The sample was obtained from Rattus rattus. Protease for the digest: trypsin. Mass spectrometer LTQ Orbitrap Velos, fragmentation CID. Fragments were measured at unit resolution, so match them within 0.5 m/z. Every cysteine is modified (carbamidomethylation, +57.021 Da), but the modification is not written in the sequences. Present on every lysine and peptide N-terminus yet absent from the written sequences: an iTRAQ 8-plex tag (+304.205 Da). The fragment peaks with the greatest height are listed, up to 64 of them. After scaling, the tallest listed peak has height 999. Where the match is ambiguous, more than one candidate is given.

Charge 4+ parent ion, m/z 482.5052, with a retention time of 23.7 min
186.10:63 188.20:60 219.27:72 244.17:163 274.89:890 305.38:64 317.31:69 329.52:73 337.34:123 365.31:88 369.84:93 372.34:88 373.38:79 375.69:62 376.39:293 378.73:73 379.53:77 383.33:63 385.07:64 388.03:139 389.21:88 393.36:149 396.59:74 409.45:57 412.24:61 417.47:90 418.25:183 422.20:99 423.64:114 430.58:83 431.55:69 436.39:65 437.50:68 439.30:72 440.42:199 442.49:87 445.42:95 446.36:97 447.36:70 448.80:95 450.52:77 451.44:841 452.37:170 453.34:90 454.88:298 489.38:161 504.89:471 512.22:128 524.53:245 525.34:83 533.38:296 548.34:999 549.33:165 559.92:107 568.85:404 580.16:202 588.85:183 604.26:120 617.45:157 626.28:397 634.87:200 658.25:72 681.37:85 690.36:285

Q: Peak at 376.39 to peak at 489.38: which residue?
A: The observed gap, 112.99, agrees with the residue mass of leucine or isoleucine (L/I), 113.08.

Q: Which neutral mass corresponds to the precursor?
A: A neutral mass of 1925.992 Da follows from (m/z − 1.00728) × 4.

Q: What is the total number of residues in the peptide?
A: The peptide is 12 residues long.

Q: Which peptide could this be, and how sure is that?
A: ALDM[Oxidation]QEGADQPK
Confidence: 0.99

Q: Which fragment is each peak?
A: [(451.44, "y_1"), (548.34, "y_2"), (274.89, "y_2(2+)"), (588.85, "y_8(2+)"), (376.39, "b_1"), (489.38, "b_2"), (504.89, "b_6(2+)"), (533.38, "b_7(2+)"), (568.85, "b_8(2+)"), (626.28, "b_9(2+)"), (690.36, "b_10(2+)"), (452.37, "y_1 13C"), (549.33, "y_2 13C")]

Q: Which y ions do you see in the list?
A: y1, y2 and y8.